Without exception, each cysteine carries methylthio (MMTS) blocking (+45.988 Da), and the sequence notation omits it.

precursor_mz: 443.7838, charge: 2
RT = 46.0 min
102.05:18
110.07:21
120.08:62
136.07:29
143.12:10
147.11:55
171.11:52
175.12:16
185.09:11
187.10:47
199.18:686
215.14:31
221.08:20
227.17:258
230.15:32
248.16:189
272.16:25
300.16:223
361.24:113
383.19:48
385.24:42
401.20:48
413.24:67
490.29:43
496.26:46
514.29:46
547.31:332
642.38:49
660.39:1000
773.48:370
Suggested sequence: ILLGELTK, probability 99%
Mods: none | Calculated monoisotopic mass: 885.5535 Da | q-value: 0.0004 | Source protein: Small ribosomal subunit protein uS17 (rps11, A0AAD8FSZ4) | Neutral mass: 885.553 Da | Order not fixed by the main ion series: none
Interpreted peaks: {"147.11": "y1 +K", "248.16": "y2 +T", "361.24": "y3 +L", "490.29": "y4 +E", "547.31": "y5 +G", "660.39": "y6 +L", "773.48": "y7 +L", "227.17": "b2 +IL", "230.15": "y2-H2O", "642.38": "y6-H2O", "199.18": "a2", "143.12": "internal LG-CO", "171.11": "internal LG", "215.14": "internal LT", "300.16": "internal LGE", "401.20": "internal GELT", "413.24": "internal LLGE", "102.05": "imm(E)"}

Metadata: In terms of species, the sample is from Acipenser baerii. Digestion of the proteins employed trypsin. Instrument | Orbitrap Exploris 480.